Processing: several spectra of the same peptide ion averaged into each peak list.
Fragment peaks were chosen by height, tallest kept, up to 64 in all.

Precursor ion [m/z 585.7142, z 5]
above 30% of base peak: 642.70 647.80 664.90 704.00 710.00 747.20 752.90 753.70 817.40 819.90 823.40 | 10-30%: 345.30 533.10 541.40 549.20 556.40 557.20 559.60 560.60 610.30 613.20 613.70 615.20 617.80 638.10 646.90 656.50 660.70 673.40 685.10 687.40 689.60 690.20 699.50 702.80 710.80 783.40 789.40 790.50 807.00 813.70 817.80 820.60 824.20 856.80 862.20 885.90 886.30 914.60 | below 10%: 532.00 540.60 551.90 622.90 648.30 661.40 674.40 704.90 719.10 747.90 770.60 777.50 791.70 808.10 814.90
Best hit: LGVAQSIEWLLHSPVHEHAFNTLPTK 0.99
Intensity explained: 25%; Source protein: Cytochrome c oxidase subunit 1 (cox1, P07657); Order not fixed by the main ion series: L1-S6, W9-L10, L11-A19, N21-T22, P24-K26
What each peak is: 345.30: y3, 556.40: b6, 647.80: y17³⁺ or y11²⁺, 673.40: y6, 710.00: y18³⁺, 752.90: y19³⁺, 820.60: y7, 823.40: b22³⁺, 914.60: y16²⁺

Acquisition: The sample was obtained from Schizosaccharomyces pombe. Fragmentation by CID. Fragment masses are of low resolution, good to about 0.5 m/z.